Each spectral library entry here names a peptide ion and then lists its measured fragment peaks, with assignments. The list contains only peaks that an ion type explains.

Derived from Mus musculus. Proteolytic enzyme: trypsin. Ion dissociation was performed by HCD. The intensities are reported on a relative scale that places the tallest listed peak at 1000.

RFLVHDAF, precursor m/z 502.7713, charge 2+
m=110.072 h=621 <H immonium>
m=120.081 h=197 <F immonium>
m=159.077 h=127 <internal-DA-CO>
m=166.086 h=141 <y1>
m=187.072 h=64 <internal-DA>
m=237.123 h=37 <y2>
m=237.134 h=13 <internal-VH>
m=253.093 h=159 <internal-HD>
m=304.177 h=19 <b2>
m=318.685 h=12 <b5-NH3++>
m=324.130 h=29 <internal-HDA>
m=327.198 h=306 <b5++>
m=352.162 h=19 <internal-VHD>
m=384.711 h=1000 <b6++>
m=389.266 h=31 <a3>
m=400.235 h=11 <b3-NH3>
m=417.261 h=90 <b3>
m=420.229 h=128 <b7++>
m=471.198 h=11 <y4-H2O>
m=488.335 h=178 <a4>
m=489.208 h=35 <y4>
m=499.303 h=32 <b4-NH3>
m=516.329 h=563 <b4>
m=625.395 h=60 <a5>
m=653.389 h=79 <b5>
m=768.416 h=47 <b6>
Match confidence: very high

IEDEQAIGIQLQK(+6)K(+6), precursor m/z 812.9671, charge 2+
m=101.071 h=154 <Q immonium>
m=102.055 h=83 <E immonium>
m=135.122 h=370 <y1-H2O>
m=136.106 h=104 <y1-NH3>
m=143.118 h=102 <internal-IG-CO>
m=153.133 h=198 <y1>
m=157.133 h=44 <internal-AI-CO>
m=171.113 h=62 <internal-IG>
m=185.128 h=45 <internal-AI>
m=200.103 h=60 <internal-QA>
m=215.139 h=427 <a2>
m=217.082 h=84 <internal-ED-CO>
m=227.066 h=45 <internal-ED-H2O>
m=240.097 h=85 <internal-EQ-H2O>
m=242.150 h=173 <internal-IQ>
m=243.133 h=344 <b2>
m=245.076 h=283 <internal-ED>
m=258.108 h=94 <internal-EQ>
m=263.180 h=61 <internal-QK(+6)>
m=269.237 h=47 <y2-H2O>
m=287.248 h=250 <y2>
m=299.171 h=188 <internal-GIQ>
m=311.134 h=84 <internal-EQA-H2O>
m=313.185 h=59 <internal-QAI>
m=329.145 h=45 <internal-EQA>
m=355.123 h=59 <internal-DEQ-H2O>
m=356.108 h=77 <internal-EDE-H2O>
m=358.160 h=284 <b3>
m=370.208 h=71 <internal-QLQ>
m=373.135 h=176 <internal-DEQ>
m=374.118 h=53 <internal-EDE>
m=397.296 h=100 <y3-H2O>
m=398.279 h=114 <y3-NH3>
m=412.254 h=117 <internal-IGIQ>
m=415.306 h=143 <y3>
m=444.172 h=201 <internal-DEQA>
m=459.208 h=56 <a4>
m=487.202 h=118 <b4>
m=502.177 h=82 <internal-EDEQ>
m=528.390 h=213 <y4>
m=615.262 h=52 <b5>
m=634.390 h=48 <y11++>
m=639.423 h=88 <y5-NH3>
m=656.449 h=207 <y5>
m=668.289 h=66 <b6-H2O>
m=669.272 h=49 <b6-NH3>
m=686.296 h=176 <b6>
m=691.906 h=102 <y12++>
m=769.533 h=134 <y6>
m=809.527 h=48 <y7-NH3>
m=826.554 h=1000 <y7>
m=856.403 h=42 <b8>
m=939.637 h=521 <y8>
m=1010.674 h=418 <y9>
m=1121.708 h=112 <y10-NH3>
m=1138.733 h=102 <y10>
m=1267.772 h=56 <y11>
m=1382.801 h=113 <y12>
Match confidence: very high

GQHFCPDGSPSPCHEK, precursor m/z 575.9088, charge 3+
m=101.071 h=85 <Q immonium>
m=110.072 h=415 <H immonium>
m=120.081 h=151 <F immonium>
m=129.102 h=64 <y1-H2O>
m=130.086 h=33 <y1-NH3>
m=145.061 h=28 <internal-GS>
m=147.113 h=68 <y1>
m=157.097 h=364 <internal-SP-CO>
m=169.061 h=72 <b2-NH3>
m=185.092 h=321 <internal-SP>
m=186.088 h=81 <b2>
m=213.087 h=224 <internal-PD>
m=251.085 h=26 <internal-FC>
m=257.139 h=74 <internal-HF-CO>
m=267.108 h=85 <internal-HE>
m=270.108 h=83 <internal-PDG>
m=276.156 h=29 <y2>
m=285.134 h=127 <internal-HF>
m=298.137 h=31 <y5-H2O++>
m=305.136 h=162 <b3-H2O>
m=307.141 h=101 <y5++>
m=323.146 h=269 <b3>
m=335.642 h=70 <b6++>
m=338.129 h=87 <internal-PCH>
m=388.145 h=102 <internal-HFC>
m=390.178 h=84 <y7-H2O++>
m=399.184 h=399 <y7++>
m=413.215 h=180 <y3>
m=421.665 h=75 <b8++>
m=425.160 h=76 <internal-SPCH>
m=442.219 h=101 <a4>
m=456.176 h=34 <b9-H2O++>
m=465.182 h=30 <b9++>
m=467.170 h=127 <internal-PCHE>
m=470.215 h=173 <b4>
m=516.225 h=72 <y4>
m=522.213 h=91 <internal-PSPCH>
m=545.230 h=59 <a5>
m=556.197 h=26 <b5-NH3>
m=573.224 h=384 <b5>
m=595.266 h=95 <y5-H2O>
m=613.276 h=1000 <y5>
m=651.254 h=92 <internal-PSPCHE>
m=682.297 h=98 <y6-H2O>
m=700.308 h=421 <y6>
m=779.349 h=100 <y7-H2O>
m=785.308 h=63 <b7>
m=797.361 h=613 <y7>
m=814.326 h=26 <a8>
m=842.326 h=220 <b8>
m=911.349 h=144 <b9-H2O>
m=929.357 h=150 <b9>
Match confidence: very high

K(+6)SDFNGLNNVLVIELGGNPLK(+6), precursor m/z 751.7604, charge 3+
m=102.055 h=79 <E immonium>
m=120.081 h=273 <F immonium>
m=135.122 h=515 <y1-H2O>
m=136.106 h=105 <y1-NH3>
m=143.118 h=69 <internal-GL-CO>
m=153.133 h=259 <y1>
m=171.113 h=69 <internal-GL>
m=183.149 h=140 <internal-PL-CO>
m=185.165 h=288 <internal-VL-CO>
m=211.144 h=117 <internal-PL>
m=213.160 h=294 <internal-VL>
m=215.139 h=199 <internal-IE-CO>
m=225.124 h=58 <internal-IE-H2O>
m=228.134 h=68 <internal-LN>
m=229.093 h=240 <internal-NN>
m=243.134 h=324 <internal-IE>
m=266.217 h=68 <y2>
m=269.124 h=48 <internal-GNP>
m=326.145 h=56 <internal-GGNP>
m=328.162 h=76 <b6++>
m=337.181 h=48 <b3>
m=342.177 h=55 <internal-LNN>
m=342.202 h=86 <internal-VIE>
m=345.259 h=46 <y3-H2O>
m=363.269 h=663 <y3>
m=441.726 h=46 <b8++>
m=455.286 h=55 <internal-LVIE>
m=460.286 h=62 <y4-NH3>
m=477.312 h=106 <y4>
m=484.251 h=70 <b4>
m=490.232 h=137 <b9-NH3++>
m=498.746 h=435 <b9++>
m=534.334 h=285 <y5>
m=539.278 h=52 <b10-H2O++>
m=539.768 h=91 <b10-NH3++>
m=548.279 h=433 <b10++>
m=574.328 h=53 <y6-NH3>
m=591.356 h=1000 <y6>
m=596.310 h=84 <b11-NH3++>
m=604.823 h=122 <b11++>
m=645.846 h=65 <b12-NH3++>
m=654.354 h=88 <b12++>
m=655.309 h=79 <b6>
m=704.439 h=712 <y7>
m=768.398 h=163 <b7>
m=815.472 h=106 <y8-H2O>
m=833.482 h=566 <y8>
m=882.439 h=146 <b8>
m=946.566 h=588 <y9>
m=979.453 h=103 <b9-NH3>
m=996.483 h=484 <b9>
m=1045.635 h=434 <y10>
m=1067.552 h=48 <a10>
m=1078.525 h=90 <b10-NH3>
m=1095.551 h=371 <b10>
m=1158.719 h=311 <y11>
m=1191.610 h=47 <b11-NH3>
m=1208.636 h=229 <b11>
m=1307.703 h=143 <b12>
Match confidence: very high

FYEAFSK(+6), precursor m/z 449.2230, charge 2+
m=102.055 h=31 <E immonium>
m=120.081 h=1000 <F immonium>
m=135.122 h=128 <y1-H2O>
m=136.076 h=458 <Y immonium>
m=136.106 h=53 <y1-NH3>
m=153.133 h=102 <y1>
m=201.087 h=54 <internal-EA>
m=207.112 h=13 <internal-FS-CO>
m=222.154 h=51 <y2-H2O>
m=235.107 h=13 <internal-FS>
m=240.164 h=155 <y2>
m=265.117 h=14 <internal-YE-CO>
m=283.144 h=272 <a2>
m=293.113 h=64 <internal-YE>
m=311.138 h=13 <b2>
m=348.154 h=10 <internal-EAF>
m=364.149 h=50 <internal-YEA>
m=387.232 h=89 <y3>
m=458.269 h=100 <y4>
m=569.299 h=78 <y5-H2O>
m=587.312 h=174 <y5>
m=750.375 h=92 <y6>
Match confidence: high

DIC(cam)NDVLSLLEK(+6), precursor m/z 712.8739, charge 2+
m=102.055 h=32 <E immonium>
m=133.043 h=447 <C(cam) immonium>
m=135.122 h=116 <y1-H2O>
m=136.106 h=59 <y1-NH3>
m=153.133 h=137 <y1>
m=199.180 h=36 <internal-LL-CO>
m=201.123 h=1000 <a2>
m=215.139 h=45 <internal-LE-CO>
m=227.175 h=46 <internal-LL>
m=229.118 h=160 <b2>
m=243.133 h=42 <internal-LE>
m=264.165 h=108 <y2-H2O>
m=275.080 h=109 <internal-C(cam)N>
m=282.175 h=119 <y2>
m=296.196 h=39 <internal-LSL-H2O>
m=314.207 h=49 <internal-LSL>
m=329.146 h=36 <internal-NDV>
m=356.217 h=19 <internal-LLE>
m=389.148 h=75 <b3>
m=390.107 h=195 <internal-C(cam)ND>
m=395.259 h=167 <y3>
m=442.229 h=22 <internal-NDVL>
m=443.250 h=22 <internal-SLLE>
m=489.176 h=50 <internal-C(cam)NDV>
m=503.190 h=19 <b4>
m=508.343 h=90 <y4>
m=510.291 h=31 <y9-NH3++>
m=589.814 h=23 <y10-H2O++>
m=590.309 h=29 <y10-NH3++>
m=595.375 h=277 <y5>
m=598.816 h=17 <y10++>
m=599.319 h=24 <y10++ M+1>
m=601.193 h=27 <b5-NH3>
m=618.218 h=23 <b5>
m=708.459 h=301 <y6>
m=807.527 h=119 <y7>
m=922.554 h=127 <y8>
m=1019.570 h=24 <y9-NH3>
m=1036.595 h=167 <y9>
m=1179.603 h=27 <y10-NH3>
m=1196.626 h=142 <y10>
Match confidence: very high